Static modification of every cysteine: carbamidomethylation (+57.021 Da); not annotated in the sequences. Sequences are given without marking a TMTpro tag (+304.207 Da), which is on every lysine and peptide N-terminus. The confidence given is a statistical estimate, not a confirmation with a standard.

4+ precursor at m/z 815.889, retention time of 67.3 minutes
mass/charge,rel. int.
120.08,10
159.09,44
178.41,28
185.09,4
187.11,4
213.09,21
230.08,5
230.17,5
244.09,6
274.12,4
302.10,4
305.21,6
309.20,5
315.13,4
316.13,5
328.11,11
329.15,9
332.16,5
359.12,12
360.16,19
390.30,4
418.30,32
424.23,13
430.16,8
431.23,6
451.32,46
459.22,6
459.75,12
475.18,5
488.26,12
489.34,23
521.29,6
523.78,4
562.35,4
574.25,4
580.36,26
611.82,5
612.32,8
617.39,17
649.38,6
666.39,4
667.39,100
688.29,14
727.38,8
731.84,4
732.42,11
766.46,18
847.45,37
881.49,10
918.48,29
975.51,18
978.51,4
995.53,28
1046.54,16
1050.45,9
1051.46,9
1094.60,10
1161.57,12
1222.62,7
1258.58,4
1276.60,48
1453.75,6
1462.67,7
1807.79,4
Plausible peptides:
* IAQDDAGADDWETDPDFVNDVSEK [confident]
PTMs: only the fixed ones | Formula: C128[13C]14H212N30[15N]4O53 | Matched intensity: 83% | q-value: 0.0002 | From protein: Src substrate cortactin (CTTN, Q14247) | Organism: Homo sapiens | Observed mass: 3259.527 Da | Termini: one end was not made by the enzyme
Ions assigned: immonium F (120.08), immonium W (159.09), int DP-CO (185.09), int VS (187.11), int DP (213.09), int ND (230.08), int QD (244.09), int DDA (302.10), intact tag (305.21), int AQD (315.13), int WE (316.13), int DPD (328.11), int VND (329.15), int QDD (359.12), int PDF (360.16), a1 (390.30), b1 (418.30), int AQDD (430.16), y1 (451.32), int PDFV (459.22), int DPDF (475.18), b2 (489.34), y2-H2O (562.35), y2 (580.36), b3 (617.39), y3-H2O (649.38), y3 (667.39), int PDFVND (688.29), y10++ (727.38), b4 (732.42), y4 (766.46), b5 (847.45), y5 (881.49), b6 (918.48), b7 (975.51), y6-NH3 (978.51), y6 (995.53), b8 (1046.54), y7 (1094.60), b9 (1161.57), b10-H2O (1258.58), b10 (1276.60), y10 (1453.75), b11 (1462.67), b14 (1807.79)

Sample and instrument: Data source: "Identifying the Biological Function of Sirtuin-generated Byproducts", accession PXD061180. Sample organism: Homo sapiens. Sample details: strain: HCT116; material: cell lysate; extract: soluble fraction after 48-58 °C heat gradient; multiplexed treatments: water control, O-acetyl-ADP-ribose, ADP-ribose, nicotinamide, NAD, AMP (1 mM each). Proteolysis was carried out with trypsin. Spectra were recorded on Orbitrap Fusion Lumos using HCD fragmentation.